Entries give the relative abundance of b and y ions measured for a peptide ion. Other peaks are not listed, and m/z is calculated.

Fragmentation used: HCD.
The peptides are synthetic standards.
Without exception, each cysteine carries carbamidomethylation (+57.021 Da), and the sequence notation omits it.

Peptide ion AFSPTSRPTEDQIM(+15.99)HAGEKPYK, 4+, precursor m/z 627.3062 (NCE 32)
m/z: 147.113; intensity: 167; label: y(1),
m/z: 219.113; intensity: 561; label: b(2),
m/z: 306.145; intensity: 182; label: b(3),
m/z: 310.176; intensity: 45; label: y(2),
m/z: 407.229; intensity: 212; label: y(3),
m/z: 465.246; intensity: 76; label: y(8)++,
m/z: 535.324; intensity: 45; label: y(4),
m/z: 538.763; intensity: 61; label: y(9)++,
m/z: 595.305; intensity: 76; label: y(10)++,
m/z: 659.335; intensity: 121; label: y(11)++,
m/z: 668.327; intensity: 76; label: y(17)+++,
m/z: 702.009; intensity: 151; label: y(18)+++,
m/z: 716.848; intensity: 76; label: y(12)++,
m/z: 721.388; intensity: 227; label: y(6),
m/z: 734.360; intensity: 818; label: y(19)+++,
m/z: 763.371; intensity: 1000; label: y(20)+++,
m/z: 789.367; intensity: 30; label: b(14)++,
m/z: 792.425; intensity: 167; label: y(7),
m/z: 812.393; intensity: 76; label: y(21)+++,
m/z: 880.420; intensity: 30; label: y(15)++,
m/z: 929.484; intensity: 182; label: y(8),
m/z: 1076.519; intensity: 30; label: y(9)

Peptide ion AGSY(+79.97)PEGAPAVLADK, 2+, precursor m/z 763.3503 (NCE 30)
m/z: 129.066; intensity: 10; label: b(2),
m/z: 147.113; intensity: 60; label: y(1),
m/z: 216.098; intensity: 100; label: b(3),
m/z: 262.140; intensity: 30; label: y(2),
m/z: 333.177; intensity: 90; label: y(3),
m/z: 446.261; intensity: 160; label: y(4),
m/z: 459.128; intensity: 160; label: b(4),
m/z: 534.290; intensity: 300; label: y(11)++,
m/z: 545.329; intensity: 60; label: y(5),
m/z: 655.805; intensity: 20; label: y(12)++,
m/z: 713.419; intensity: 340; label: y(7),
m/z: 742.244; intensity: 30; label: b(7),
m/z: 784.456; intensity: 30; label: y(8),
m/z: 813.281; intensity: 30; label: b(8),
m/z: 841.478; intensity: 190; label: y(9),
m/z: 970.520; intensity: 100; label: y(10),
m/z: 1067.573; intensity: 1000; label: y(11),
m/z: 1080.440; intensity: 20; label: b(11)

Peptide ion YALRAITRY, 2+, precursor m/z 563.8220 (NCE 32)
m/z: 182.081; intensity: 20; label: y(1),
m/z: 235.108; intensity: 60; label: b(2),
m/z: 338.182; intensity: 10; label: y(2),
m/z: 439.230; intensity: 10; label: y(3),
m/z: 473.285; intensity: 70; label: b(8)++,
m/z: 482.290; intensity: 1000; label: y(8)++,
m/z: 504.293; intensity: 20; label: b(4),
m/z: 552.314; intensity: 20; label: y(4),
m/z: 623.351; intensity: 70; label: y(5),
m/z: 688.414; intensity: 40; label: b(6),
m/z: 789.462; intensity: 30; label: b(7)

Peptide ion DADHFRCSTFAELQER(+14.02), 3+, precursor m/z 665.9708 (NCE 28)
m/z: 187.071; intensity: 150; label: b(2),
m/z: 189.135; intensity: 290; label: y(1),
m/z: 280.164; intensity: 40; label: y(4)++,
m/z: 318.177; intensity: 110; label: y(2),
m/z: 439.157; intensity: 180; label: b(4),
m/z: 446.236; intensity: 420; label: y(3),
m/z: 451.682; intensity: 50; label: b(7)++,
m/z: 453.738; intensity: 40; label: y(7)++,
m/z: 495.198; intensity: 220; label: b(8)++,
m/z: 545.722; intensity: 510; label: b(9)++,
m/z: 559.320; intensity: 560; label: y(4),
m/z: 586.226; intensity: 50; label: b(5),
m/z: 619.256; intensity: 480; label: b(10)++,
m/z: 654.775; intensity: 420; label: b(11)++,
m/z: 688.362; intensity: 810; label: y(5),
m/z: 705.843; intensity: 330; label: y(11)++,
m/z: 719.296; intensity: 550; label: b(12)++,
m/z: 759.400; intensity: 1000; label: y(6),
m/z: 775.838; intensity: 70; label: b(13)++,
m/z: 779.378; intensity: 480; label: y(12)++,
m/z: 847.907; intensity: 270; label: y(13)++,
m/z: 905.420; intensity: 290; label: y(14)++,
m/z: 906.468; intensity: 630; label: y(7),
m/z: 1007.516; intensity: 110; label: y(8),
m/z: 1090.437; intensity: 150; label: b(9)

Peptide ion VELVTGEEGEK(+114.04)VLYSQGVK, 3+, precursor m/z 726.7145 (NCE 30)
m/z: 147.113; intensity: 90; label: y(1),
m/z: 229.118; intensity: 1000; label: b(2),
m/z: 246.181; intensity: 20; label: y(2),
m/z: 303.203; intensity: 120; label: y(3),
m/z: 342.202; intensity: 430; label: b(3),
m/z: 431.261; intensity: 50; label: y(4),
m/z: 441.271; intensity: 50; label: b(4),
m/z: 518.293; intensity: 340; label: y(5),
m/z: 542.318; intensity: 20; label: b(5),
m/z: 568.327; intensity: 60; label: y(9)++,
m/z: 661.359; intensity: 40; label: y(11)++,
m/z: 681.357; intensity: 430; label: y(6),
m/z: 725.880; intensity: 110; label: y(12)++,
m/z: 728.383; intensity: 30; label: b(7),
m/z: 790.402; intensity: 40; label: y(13)++,
m/z: 794.441; intensity: 530; label: y(7),
m/z: 818.912; intensity: 280; label: y(14)++,
m/z: 869.436; intensity: 700; label: y(15)++,
m/z: 893.509; intensity: 310; label: y(8),
m/z: 918.971; intensity: 280; label: y(16)++,
m/z: 966.981; intensity: 50; label: b(17)++,
m/z: 975.513; intensity: 350; label: y(17)++,
m/z: 1040.034; intensity: 80; label: y(18)++,
m/z: 1043.489; intensity: 50; label: b(10),
m/z: 1135.647; intensity: 120; label: y(9),
m/z: 1264.690; intensity: 50; label: y(10),
m/z: 1321.711; intensity: 170; label: y(11),
m/z: 1450.754; intensity: 70; label: y(12)

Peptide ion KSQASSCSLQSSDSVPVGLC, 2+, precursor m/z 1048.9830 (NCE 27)
m/z: 179.048; intensity: 170; label: y(1),
m/z: 292.133; intensity: 30; label: y(2),
m/z: 349.154; intensity: 110; label: y(3),
m/z: 415.230; intensity: 10; label: b(4),
m/z: 448.222; intensity: 20; label: y(4),
m/z: 545.275; intensity: 1000; label: y(5),
m/z: 644.344; intensity: 30; label: y(6),
m/z: 727.315; intensity: 20; label: b(14)++,
m/z: 776.849; intensity: 20; label: b(15)++,
m/z: 825.375; intensity: 30; label: b(16)++,
m/z: 874.910; intensity: 20; label: b(17)++,
m/z: 903.420; intensity: 20; label: b(18)++,
m/z: 949.441; intensity: 40; label: b(9),
m/z: 959.962; intensity: 30; label: b(19)++,
m/z: 1077.499; intensity: 70; label: b(10),
m/z: 1148.525; intensity: 10; label: y(11),
m/z: 1164.531; intensity: 30; label: b(11),
m/z: 1366.590; intensity: 30; label: b(13),
m/z: 1453.622; intensity: 30; label: b(14),
m/z: 1552.691; intensity: 470; label: b(15),
m/z: 1748.812; intensity: 50; label: b(17)

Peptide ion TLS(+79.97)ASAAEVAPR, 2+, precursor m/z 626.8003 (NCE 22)
m/z: 175.119; intensity: 140; label: y(1),
m/z: 215.139; intensity: 630; label: b(2),
m/z: 272.172; intensity: 520; label: y(2),
m/z: 343.209; intensity: 380; label: y(3),
m/z: 382.137; intensity: 140; label: b(3),
m/z: 442.277; intensity: 270; label: y(4),
m/z: 519.734; intensity: 200; label: y(10)++,
m/z: 540.207; intensity: 120; label: b(5),
m/z: 571.320; intensity: 480; label: y(5),
m/z: 576.276; intensity: 120; label: y(11)++,
m/z: 642.357; intensity: 690; label: y(6),
m/z: 713.394; intensity: 600; label: y(7),
m/z: 800.426; intensity: 640; label: y(8),
m/z: 871.463; intensity: 210; label: y(9),
m/z: 910.392; intensity: 110; label: b(9),
m/z: 981.429; intensity: 140; label: b(10),
m/z: 1038.462; intensity: 1000; label: y(10)

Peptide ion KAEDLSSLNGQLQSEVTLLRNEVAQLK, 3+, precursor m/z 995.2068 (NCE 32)
m/z: 147.113; intensity: 450; label: y(1),
m/z: 200.139; intensity: 200; label: b(2),
m/z: 260.197; intensity: 550; label: y(2),
m/z: 329.182; intensity: 350; label: b(3),
m/z: 388.255; intensity: 200; label: y(3),
m/z: 444.209; intensity: 600; label: b(4),
m/z: 459.293; intensity: 450; label: y(4),
m/z: 508.256; intensity: 50; label: b(10)++,
m/z: 557.293; intensity: 450; label: b(5),
m/z: 572.286; intensity: 50; label: b(11)++,
m/z: 628.828; intensity: 100; label: b(12)++,
m/z: 642.885; intensity: 50; label: y(11)++,
m/z: 644.325; intensity: 250; label: b(6),
m/z: 692.420; intensity: 150; label: y(12)++,
m/z: 731.357; intensity: 200; label: b(7),
m/z: 736.373; intensity: 50; label: b(14)++,
m/z: 800.457; intensity: 150; label: y(14)++,
m/z: 801.446; intensity: 150; label: y(7),
m/z: 844.441; intensity: 350; label: b(8),
m/z: 864.486; intensity: 200; label: y(15)++,
m/z: 921.028; intensity: 200; label: y(16)++,
m/z: 957.548; intensity: 150; label: y(8),
m/z: 958.484; intensity: 250; label: b(9),
m/z: 985.057; intensity: 100; label: y(17)++,
m/z: 1013.568; intensity: 450; label: y(18)++,
m/z: 1015.505; intensity: 50; label: b(10),
m/z: 1070.590; intensity: 800; label: y(19)++,
m/z: 1127.132; intensity: 200; label: y(20)++,
m/z: 1143.564; intensity: 250; label: b(11),
m/z: 1170.648; intensity: 550; label: y(21)++,
m/z: 1183.716; intensity: 100; label: y(10),
m/z: 1214.164; intensity: 1000; label: y(22)++,
m/z: 1256.648; intensity: 150; label: b(12),
m/z: 1263.164; intensity: 200; label: b(23)++,
m/z: 1270.706; intensity: 350; label: y(23)++,
m/z: 1284.763; intensity: 300; label: y(11),
m/z: 1298.682; intensity: 200; label: b(24)++,
m/z: 1328.219; intensity: 200; label: y(24)++,
m/z: 1362.712; intensity: 250; label: b(25)++,
m/z: 1383.832; intensity: 200; label: y(12),
m/z: 1392.740; intensity: 200; label: y(25)++,
m/z: 1419.254; intensity: 100; label: b(26)++,
m/z: 1512.874; intensity: 50; label: y(13),
m/z: 1599.906; intensity: 200; label: y(14),
m/z: 1727.965; intensity: 100; label: y(15)